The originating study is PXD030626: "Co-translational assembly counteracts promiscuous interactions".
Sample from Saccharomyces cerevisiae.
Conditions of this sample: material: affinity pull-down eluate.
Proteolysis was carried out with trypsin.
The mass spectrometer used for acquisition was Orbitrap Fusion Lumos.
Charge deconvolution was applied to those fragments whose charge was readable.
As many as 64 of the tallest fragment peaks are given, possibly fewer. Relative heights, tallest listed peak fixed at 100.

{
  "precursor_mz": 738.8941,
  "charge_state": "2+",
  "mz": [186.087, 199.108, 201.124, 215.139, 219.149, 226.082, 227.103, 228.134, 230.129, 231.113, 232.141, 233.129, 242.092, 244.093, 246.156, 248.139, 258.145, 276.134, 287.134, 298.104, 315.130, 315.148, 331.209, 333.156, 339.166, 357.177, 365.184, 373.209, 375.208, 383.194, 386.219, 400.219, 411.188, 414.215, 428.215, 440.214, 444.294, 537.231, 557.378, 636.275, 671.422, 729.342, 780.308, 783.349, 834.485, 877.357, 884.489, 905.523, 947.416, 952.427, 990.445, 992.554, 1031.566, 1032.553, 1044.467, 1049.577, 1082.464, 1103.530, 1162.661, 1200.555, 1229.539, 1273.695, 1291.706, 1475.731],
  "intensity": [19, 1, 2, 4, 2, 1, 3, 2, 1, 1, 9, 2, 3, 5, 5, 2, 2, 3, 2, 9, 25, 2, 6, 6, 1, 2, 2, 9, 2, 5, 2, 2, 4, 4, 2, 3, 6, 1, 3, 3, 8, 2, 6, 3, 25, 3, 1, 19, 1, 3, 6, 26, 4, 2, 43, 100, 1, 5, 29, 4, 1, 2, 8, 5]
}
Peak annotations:
mz,ion
1049.577,y10
1162.661,y11
992.554,y9
315.130,b3
834.485,y7
186.087,b2
905.523,y8
232.141,y2
298.104,b3-NH3
671.422,y6
1291.706,y12
444.294,y4
331.209,y3
244.093,NE internal
1031.566,y10-H2O
411.188,b4-NH3
557.378,y5
357.177,NEL internal
258.145,LGS internal
400.219,a4
1032.553,y10-NH3
428.215,b4
287.134,a3
228.134,NL internal
1273.695,y12-H2O
339.166,NEL-H2O internal
226.082,NE-H2O internal
Best hit: ANELGSAYNLLVGR
Reliability: confident
Mods: none
Elemental formula: C64H105N19O21
Monoisotopic mass: 1475.7732 Da
Error: +0.3 ppm
Intensity explained: 68%
Bonds covered: 11 of 13
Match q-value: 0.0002
Source protein: ATP-dependent RNA helicase DBP6 (DBP6, P53734)
Location: 562-575